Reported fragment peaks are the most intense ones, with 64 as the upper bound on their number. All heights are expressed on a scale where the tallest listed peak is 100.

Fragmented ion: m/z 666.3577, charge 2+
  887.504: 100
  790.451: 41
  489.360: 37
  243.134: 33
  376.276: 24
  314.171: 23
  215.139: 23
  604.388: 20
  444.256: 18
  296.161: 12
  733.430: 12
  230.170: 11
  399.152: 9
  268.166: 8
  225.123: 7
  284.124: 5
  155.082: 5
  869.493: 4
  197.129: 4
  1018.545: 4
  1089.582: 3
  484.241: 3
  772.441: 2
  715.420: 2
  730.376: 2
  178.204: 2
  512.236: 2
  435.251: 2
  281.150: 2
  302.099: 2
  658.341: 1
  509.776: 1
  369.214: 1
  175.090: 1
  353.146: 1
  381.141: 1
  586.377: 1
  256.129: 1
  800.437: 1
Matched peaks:
- 376.276: y1 +K[TMT6plex]
- 489.360: y2 +L
- 604.388: y3 +D
- 733.430: y4 +E
- 790.451: y5 +G
- 887.504: y6 +P
- 444.256: y6 2+
- 1018.545: y7 +M
- 509.776: y7 2+
- 1089.582: y8 +A
- 243.134: b2 +EL
- 314.171: b3 +A
- 586.377: y3-H2O
- 715.420: y4-H2O
- 772.441: y5-H2O
- 869.493: y6-H2O
- 435.251: y6-H2O 2+
- 225.123: b2-H2O
- 296.161: b3-H2O
- 215.139: a2
- 155.082: int. PG
- 284.124: int. PGE
- 302.099: int. GED
- 399.152: int. PGED
- 512.236: int. PGEDL
- 230.170: cleaved tag
Possible peptides:
  ELAMPGEDLK[TMT6plex] (99%)
Elemental formula: C55[13C]4H99N12[15N]O19S
Monoisotopic mass: 1330.7005 Da
Precursor mass error: +0.2 ppm
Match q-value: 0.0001
Taxon: Mus musculus
Order not shown by the fragments: E1-L2

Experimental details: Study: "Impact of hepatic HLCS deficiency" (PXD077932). Sample origin: Mus musculus. The sample: run type: fraction series; material: liver; genotype: Hlcs floxed; time: 24 h fasted; tmt mix: eGFP-injected control and iCre-injected Hlcs liver knockout; fraction: 11. Protease for the digest: trypsin. Run on Orbitrap Fusion Lumos, fragmented with HCD.